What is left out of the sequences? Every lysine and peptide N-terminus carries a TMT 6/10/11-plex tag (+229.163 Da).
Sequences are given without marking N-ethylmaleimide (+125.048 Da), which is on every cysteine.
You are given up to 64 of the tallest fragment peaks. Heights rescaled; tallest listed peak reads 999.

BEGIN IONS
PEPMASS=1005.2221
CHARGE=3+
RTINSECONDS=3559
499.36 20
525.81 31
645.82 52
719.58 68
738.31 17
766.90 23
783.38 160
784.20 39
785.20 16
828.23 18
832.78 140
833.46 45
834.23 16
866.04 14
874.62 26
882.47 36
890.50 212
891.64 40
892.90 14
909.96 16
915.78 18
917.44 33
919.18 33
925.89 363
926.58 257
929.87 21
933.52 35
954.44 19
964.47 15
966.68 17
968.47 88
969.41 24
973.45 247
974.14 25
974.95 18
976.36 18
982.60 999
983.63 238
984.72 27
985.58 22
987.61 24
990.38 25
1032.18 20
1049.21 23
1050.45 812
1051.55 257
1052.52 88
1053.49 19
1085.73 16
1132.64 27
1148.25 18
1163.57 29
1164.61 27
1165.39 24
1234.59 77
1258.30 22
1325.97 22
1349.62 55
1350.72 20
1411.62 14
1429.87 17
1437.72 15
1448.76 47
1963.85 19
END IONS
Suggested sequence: TKTETITGFQVDAIPAN(-nh3)GQTPVQR - unlikely
Neutral mass: 3012.644 Da
Fragment ions: 525.81 (y10²⁺) | 645.82 (b8²⁺) | 719.58 (b9²⁺) | 783.38 (b10²⁺) | 832.78 (b11²⁺) | 890.50 (b12²⁺ or a4) | 925.89 (b13²⁺) | 973.45 (b14-H2O²⁺) | 982.60 (b14²⁺) | 1050.45 (y10) | 1051.55 (y10 isotope) | 1132.64 (b6) | 1234.59 (y12) | 1258.30 (b20²⁺) | 1349.62 (y13) | 1350.72 (y13 isotope) | 1448.76 (y14)

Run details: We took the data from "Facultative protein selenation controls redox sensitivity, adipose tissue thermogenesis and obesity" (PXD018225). The sample was sourced from Mus musculus. The proteins underwent trypsin digestion. Fragmentation by CID; spectra measured on LTQ Orbitrap Velos. Fragment m/z values are accurate only to about 0.5.